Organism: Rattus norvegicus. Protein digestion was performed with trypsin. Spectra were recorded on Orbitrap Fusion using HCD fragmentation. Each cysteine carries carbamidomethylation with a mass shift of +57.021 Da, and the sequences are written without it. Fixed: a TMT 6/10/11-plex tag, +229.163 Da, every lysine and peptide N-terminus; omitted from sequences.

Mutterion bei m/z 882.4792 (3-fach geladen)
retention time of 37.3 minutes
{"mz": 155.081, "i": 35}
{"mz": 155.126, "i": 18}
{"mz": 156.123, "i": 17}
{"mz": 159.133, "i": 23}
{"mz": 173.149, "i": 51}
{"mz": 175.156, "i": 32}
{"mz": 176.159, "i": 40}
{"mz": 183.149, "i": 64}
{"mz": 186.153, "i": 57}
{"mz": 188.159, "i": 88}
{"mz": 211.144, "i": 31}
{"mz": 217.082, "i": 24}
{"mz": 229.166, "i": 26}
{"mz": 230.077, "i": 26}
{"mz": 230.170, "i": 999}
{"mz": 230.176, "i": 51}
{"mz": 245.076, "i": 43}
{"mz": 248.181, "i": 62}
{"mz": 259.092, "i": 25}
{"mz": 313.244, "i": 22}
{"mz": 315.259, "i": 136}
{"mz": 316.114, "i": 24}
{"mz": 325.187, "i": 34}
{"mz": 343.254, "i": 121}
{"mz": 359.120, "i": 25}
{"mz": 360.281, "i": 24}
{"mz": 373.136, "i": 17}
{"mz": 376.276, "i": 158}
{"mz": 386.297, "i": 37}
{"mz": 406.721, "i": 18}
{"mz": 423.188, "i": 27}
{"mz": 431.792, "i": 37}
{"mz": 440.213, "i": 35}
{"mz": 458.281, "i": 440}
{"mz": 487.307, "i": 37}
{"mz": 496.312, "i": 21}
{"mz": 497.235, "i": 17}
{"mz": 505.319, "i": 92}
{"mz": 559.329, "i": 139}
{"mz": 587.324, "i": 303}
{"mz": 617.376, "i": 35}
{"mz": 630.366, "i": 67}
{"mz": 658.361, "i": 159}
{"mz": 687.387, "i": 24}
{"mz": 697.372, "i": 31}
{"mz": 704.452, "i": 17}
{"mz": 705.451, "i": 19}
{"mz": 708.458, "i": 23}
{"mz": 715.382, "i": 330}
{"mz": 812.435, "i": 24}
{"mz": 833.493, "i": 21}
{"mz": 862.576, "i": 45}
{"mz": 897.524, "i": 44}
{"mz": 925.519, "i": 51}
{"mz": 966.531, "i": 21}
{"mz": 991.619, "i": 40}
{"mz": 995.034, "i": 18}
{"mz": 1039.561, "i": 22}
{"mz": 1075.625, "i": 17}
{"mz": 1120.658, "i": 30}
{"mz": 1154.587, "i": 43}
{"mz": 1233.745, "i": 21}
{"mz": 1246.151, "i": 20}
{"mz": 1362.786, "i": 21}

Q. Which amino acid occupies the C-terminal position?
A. Lysine, K.

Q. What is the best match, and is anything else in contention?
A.
- IDEAGPLNDEELEEKEK - 99%

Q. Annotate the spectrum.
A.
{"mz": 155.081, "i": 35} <GP internal>
{"mz": 155.126, "i": 18} <unassigned>
{"mz": 156.123, "i": 17} <unassigned>
{"mz": 159.133, "i": 23} <unassigned>
{"mz": 173.149, "i": 51} <unassigned>
{"mz": 175.156, "i": 32} <unassigned>
{"mz": 176.159, "i": 40} <unassigned>
{"mz": 183.149, "i": 64} <PL-CO internal>
{"mz": 186.153, "i": 57} <unassigned>
{"mz": 188.159, "i": 88} <unassigned>
{"mz": 211.144, "i": 31} <PL internal>
{"mz": 217.082, "i": 24} <DE-CO internal>
{"mz": 229.166, "i": 26} <unassigned>
{"mz": 230.077, "i": 26} <ND internal>
{"mz": 230.170, "i": 999} <whole tag>
{"mz": 230.176, "i": 51} <unassigned>
{"mz": 245.076, "i": 43} <DE internal>
{"mz": 248.181, "i": 62} <unassigned>
{"mz": 259.092, "i": 25} <EE internal>
{"mz": 313.244, "i": 22} <unassigned>
{"mz": 315.259, "i": 136} <a1>
{"mz": 316.114, "i": 24} <DEA internal>
{"mz": 325.187, "i": 34} <PLN internal>
{"mz": 343.254, "i": 121} <b1>
{"mz": 359.120, "i": 25} <NDE internal>
{"mz": 360.281, "i": 24} <unassigned>
{"mz": 373.136, "i": 17} <DEAG internal>
{"mz": 376.276, "i": 158} <y1>
{"mz": 386.297, "i": 37} <unassigned>
{"mz": 406.721, "i": 18} <unassigned>
{"mz": 423.188, "i": 27} <unassigned>
{"mz": 431.792, "i": 37} <y3 2+>
{"mz": 440.213, "i": 35} <PLND internal>
{"mz": 458.281, "i": 440} <b2>
{"mz": 487.307, "i": 37} <y2-H2O>
{"mz": 496.312, "i": 21} <y4 2+>
{"mz": 497.235, "i": 17} <unassigned>
{"mz": 505.319, "i": 92} <y2>
{"mz": 559.329, "i": 139} <a3>
{"mz": 587.324, "i": 303} <b3>
{"mz": 617.376, "i": 35} <y6 2+>
{"mz": 630.366, "i": 67} <a4>
{"mz": 658.361, "i": 159} <b4>
{"mz": 687.387, "i": 24} <a5>
{"mz": 697.372, "i": 31} <b5-H2O>
{"mz": 704.452, "i": 17} <unassigned>
{"mz": 705.451, "i": 19} <unassigned>
{"mz": 708.458, "i": 23} <unassigned>
{"mz": 715.382, "i": 330} <b5>
{"mz": 812.435, "i": 24} <b6>
{"mz": 833.493, "i": 21} <unassigned>
{"mz": 862.576, "i": 45} <y3>
{"mz": 897.524, "i": 44} <a7>
{"mz": 925.519, "i": 51} <b7>
{"mz": 966.531, "i": 21} <unassigned>
{"mz": 991.619, "i": 40} <y4>
{"mz": 995.034, "i": 18} <unassigned>
{"mz": 1039.561, "i": 22} <b8>
{"mz": 1075.625, "i": 17} <unassigned>
{"mz": 1120.658, "i": 30} <y5>
{"mz": 1154.587, "i": 43} <b9>
{"mz": 1233.745, "i": 21} <y6>
{"mz": 1246.151, "i": 20} <unassigned>
{"mz": 1362.786, "i": 21} <y7>